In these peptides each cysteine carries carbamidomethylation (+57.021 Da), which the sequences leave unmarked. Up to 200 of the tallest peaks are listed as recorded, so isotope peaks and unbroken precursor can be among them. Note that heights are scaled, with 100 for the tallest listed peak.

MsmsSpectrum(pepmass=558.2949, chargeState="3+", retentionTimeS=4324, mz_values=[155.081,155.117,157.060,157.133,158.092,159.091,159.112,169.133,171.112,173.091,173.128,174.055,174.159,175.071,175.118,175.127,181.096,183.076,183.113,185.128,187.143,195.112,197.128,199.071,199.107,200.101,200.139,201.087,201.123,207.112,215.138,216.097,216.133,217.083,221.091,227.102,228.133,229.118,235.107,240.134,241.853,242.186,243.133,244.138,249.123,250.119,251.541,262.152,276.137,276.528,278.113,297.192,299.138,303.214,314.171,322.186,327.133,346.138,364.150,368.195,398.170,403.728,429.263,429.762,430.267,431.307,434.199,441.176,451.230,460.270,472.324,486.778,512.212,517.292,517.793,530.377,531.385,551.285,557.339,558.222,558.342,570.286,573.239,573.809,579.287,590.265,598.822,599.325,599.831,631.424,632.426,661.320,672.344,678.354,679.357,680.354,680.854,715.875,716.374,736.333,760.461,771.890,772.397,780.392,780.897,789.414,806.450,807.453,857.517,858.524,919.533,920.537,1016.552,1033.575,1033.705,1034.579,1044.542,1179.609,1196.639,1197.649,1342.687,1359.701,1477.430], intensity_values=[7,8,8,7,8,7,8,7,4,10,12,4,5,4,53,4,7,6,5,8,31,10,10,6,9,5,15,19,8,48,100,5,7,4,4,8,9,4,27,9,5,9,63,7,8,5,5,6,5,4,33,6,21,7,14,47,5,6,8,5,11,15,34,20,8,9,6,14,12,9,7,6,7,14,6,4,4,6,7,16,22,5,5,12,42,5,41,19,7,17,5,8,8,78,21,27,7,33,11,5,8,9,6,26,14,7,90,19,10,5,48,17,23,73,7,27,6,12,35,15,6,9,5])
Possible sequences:
1. IEAYYNLKVQEFR (prob. 99%)
Modified residues: none | Molecular formula: C78H117N19O22 | Calculated mass: 1671.8621 Da | Precursor error: +0.5 ppm | Intensity explained: 71% | Backbone bonds with an ion: 12 of 12 | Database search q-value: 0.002 | Precursor neutral mass: 1671.863 Da | Termini: one end was not made by the enzyme | Order not shown by the fragments: none
Fragment assignments: a2 = 215.14, y6 = 806.45, y5 = 678.35, y8 = 1033.58, b2 = 243.13, y1 = 175.12, y7 = 919.53, internal-AY-28 = 207.11, y2 = 322.19, y4 = 579.29, y9(2+) = 598.82, y9 = 1196.64, internal-YN = 278.11, y11(2+) = 715.88, y10(2+) = 680.35, internal-AY = 235.11, y8+i = 1034.58, y12(2+) = 780.39, y8-17 = 1016.55, internal-YY-28 = 299.14, y5+i = 679.36, y6+i = 807.45, y9(2+)+i = 599.33, internal-EA = 201.09, y7+i = 920.54, y6(2+) = 403.73, internal-NL-28 = 200.14, y9+i = 1197.65, internal-YYN = 441.18, y12(2+)+i = 780.90, y8(2+) = 517.29, b3 = 314.17, y3 = 451.23, y9-17 = 1179.61, y11(2+)+i = 716.37, internal-AYY = 398.17, internal-EA-28 = 173.09, y10 = 1359.70, internal-NL = 228.13, internal-LK = 242.19, y7(2+) = 460.27, y1-17 = 158.09, internal-EAY = 364.15, y10(2+)+i = 680.85, y9(2+)+2i = 599.83, b2+i = 244.14, internal-AYYN = 512.21, internal-EA-18 = 183.08, y3-17 = 434.20, y8(2+)+i = 517.79, y10-17 = 1342.69, internal-EAY-18 = 346.14, internal-YY = 327.13, b6-18 = 736.33, internal-YN-28 = 250.12

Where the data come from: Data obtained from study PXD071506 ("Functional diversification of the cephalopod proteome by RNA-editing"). The study's record names Homo sapiens and Doryteuthis pealeii. The peptides come from proteins digested with trypsin. Recorded with HCD fragmentation (instrument: Orbitrap Exploris 480).